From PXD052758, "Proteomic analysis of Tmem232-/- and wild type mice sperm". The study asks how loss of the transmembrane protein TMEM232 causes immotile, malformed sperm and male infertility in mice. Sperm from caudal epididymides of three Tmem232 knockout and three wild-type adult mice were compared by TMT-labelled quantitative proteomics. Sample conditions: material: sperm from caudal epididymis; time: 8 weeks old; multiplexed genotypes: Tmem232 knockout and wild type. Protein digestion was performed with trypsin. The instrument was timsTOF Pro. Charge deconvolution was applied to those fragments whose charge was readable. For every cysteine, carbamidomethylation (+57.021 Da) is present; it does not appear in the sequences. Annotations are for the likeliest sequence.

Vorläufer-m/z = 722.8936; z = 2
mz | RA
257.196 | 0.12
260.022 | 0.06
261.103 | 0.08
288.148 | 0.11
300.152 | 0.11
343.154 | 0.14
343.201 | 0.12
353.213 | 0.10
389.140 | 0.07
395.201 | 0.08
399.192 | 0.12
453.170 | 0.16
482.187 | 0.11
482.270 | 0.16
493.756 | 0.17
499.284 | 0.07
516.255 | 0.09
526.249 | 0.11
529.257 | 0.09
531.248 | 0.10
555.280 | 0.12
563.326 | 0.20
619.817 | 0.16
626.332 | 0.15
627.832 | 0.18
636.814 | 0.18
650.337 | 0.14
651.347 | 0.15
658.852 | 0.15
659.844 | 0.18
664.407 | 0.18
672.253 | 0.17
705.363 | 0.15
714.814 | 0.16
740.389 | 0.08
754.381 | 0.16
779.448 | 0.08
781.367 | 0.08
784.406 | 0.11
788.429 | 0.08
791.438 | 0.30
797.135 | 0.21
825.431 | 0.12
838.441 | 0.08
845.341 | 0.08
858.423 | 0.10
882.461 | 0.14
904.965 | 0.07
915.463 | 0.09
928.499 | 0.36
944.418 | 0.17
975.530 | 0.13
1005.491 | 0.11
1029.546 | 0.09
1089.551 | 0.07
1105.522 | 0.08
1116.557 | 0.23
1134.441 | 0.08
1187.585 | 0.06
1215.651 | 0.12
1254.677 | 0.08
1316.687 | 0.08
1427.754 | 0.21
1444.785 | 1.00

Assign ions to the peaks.
* 499.284 = b(5)-H2O
* 563.326 = y(4)
* 650.337 = y(11)-NH3^2
* 658.852 = y(11)^2
* 791.438 = y(6)
* 882.461 = b(8)
* 928.499 = y(7)
* 1029.546 = b(9)
* 1215.651 = y(10)
* 1316.687 = y(11)
* 1444.785 = precursor

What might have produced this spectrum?
KTVSTHEVFLQR [almost certain, 99%]